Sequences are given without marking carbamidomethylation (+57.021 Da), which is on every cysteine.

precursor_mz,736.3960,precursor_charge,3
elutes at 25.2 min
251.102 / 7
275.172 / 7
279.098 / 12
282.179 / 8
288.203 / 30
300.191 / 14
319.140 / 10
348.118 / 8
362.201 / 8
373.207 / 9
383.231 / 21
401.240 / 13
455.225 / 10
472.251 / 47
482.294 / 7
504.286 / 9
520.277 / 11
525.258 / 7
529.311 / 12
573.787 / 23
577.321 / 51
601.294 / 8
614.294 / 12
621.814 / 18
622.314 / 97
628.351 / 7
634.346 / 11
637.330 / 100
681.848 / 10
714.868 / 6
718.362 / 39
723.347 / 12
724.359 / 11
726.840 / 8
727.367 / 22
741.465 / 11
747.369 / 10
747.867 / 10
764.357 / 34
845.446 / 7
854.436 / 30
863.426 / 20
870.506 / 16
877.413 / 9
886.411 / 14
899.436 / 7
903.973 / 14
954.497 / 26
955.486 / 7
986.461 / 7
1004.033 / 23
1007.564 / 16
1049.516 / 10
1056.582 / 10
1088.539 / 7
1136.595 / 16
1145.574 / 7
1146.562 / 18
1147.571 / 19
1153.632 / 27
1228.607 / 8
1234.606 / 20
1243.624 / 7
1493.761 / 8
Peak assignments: 282.18 b3-H2O, 300.19 b3, 383.23 b4-H2O, 401.24 b4, 455.23 y4-NH3, 472.25 y4, 482.29 b5-H2O, 601.29 y5, 681.85 y12++, 747.37 y13++, 747.87 y13++ isotope, 764.36 y6, 854.44 y15++, 863.43 y7, 903.97 y16++, 954.50 y17++, 1004.03 y18++, 1147.57 y10, 1234.61 y11
Best match: TVVTVTIMKSGNLVYEPNNK (near certain)
PTMs: none
Molecular formula: C97H163N25O31S
Monoisotopic mass: 2206.1668 Da
Explained intensity: 31%
Bond coverage: 12 of 19
From protein: Uncharacterized protein (MXAN_5047, Q1D2C1)
Order taken from the database: T1-V2, T6-I7, G11-L13, P17-K20

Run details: The sample under study is from Myxococcus xanthus. Sample conditions: material: cells; treatment: biotin 100 µM and cephalexin 35 µg/ml; time: 4 h; medium: 1% CTT liquid medium; extract: streptavidin enrichment of biotinylated proteins, on-bead tryptic digest. Protease used: trypsin. Instrument used: Orbitrap Exploris 480. Fragmentation used: HCD.